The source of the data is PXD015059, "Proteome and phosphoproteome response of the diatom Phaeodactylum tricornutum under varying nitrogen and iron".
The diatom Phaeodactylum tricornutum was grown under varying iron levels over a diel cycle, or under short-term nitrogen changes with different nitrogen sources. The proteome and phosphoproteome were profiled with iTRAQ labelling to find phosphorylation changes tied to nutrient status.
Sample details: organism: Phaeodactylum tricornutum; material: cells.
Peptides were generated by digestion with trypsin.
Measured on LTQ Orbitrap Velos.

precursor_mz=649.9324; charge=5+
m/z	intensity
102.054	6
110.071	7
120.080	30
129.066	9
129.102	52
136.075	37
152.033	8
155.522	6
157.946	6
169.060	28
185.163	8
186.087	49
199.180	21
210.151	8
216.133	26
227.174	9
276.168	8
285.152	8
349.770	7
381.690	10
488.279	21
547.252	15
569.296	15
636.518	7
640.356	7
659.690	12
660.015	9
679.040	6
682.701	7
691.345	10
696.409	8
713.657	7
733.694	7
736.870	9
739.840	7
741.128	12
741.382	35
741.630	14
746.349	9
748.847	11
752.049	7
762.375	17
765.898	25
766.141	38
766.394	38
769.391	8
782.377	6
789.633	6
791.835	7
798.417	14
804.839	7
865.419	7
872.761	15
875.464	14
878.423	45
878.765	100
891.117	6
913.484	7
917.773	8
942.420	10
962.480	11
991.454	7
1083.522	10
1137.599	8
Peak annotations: y5 = 547.252 | y7 = 762.375 | y7^2 = 381.690 | y8 = 875.464 | y10 = 1137.599 | y10^2 = 569.296 | y24^3 = 878.423 | b2 = 186.087 | b3 = 285.152 | y14-18^2 = 782.377 | b2-17 = 169.060 | imm(E) = 102.054 | imm(H) = 110.071 | imm(F) = 120.080 | imm(Y) = 136.075 | y24^3 13C = 878.765
What it could be: {"GQVLSKPGSINPHTTFESEVYVLSKEEGGR": "60%", "something unlisted": "40%"}
Precursor neutral mass: 3244.626 Da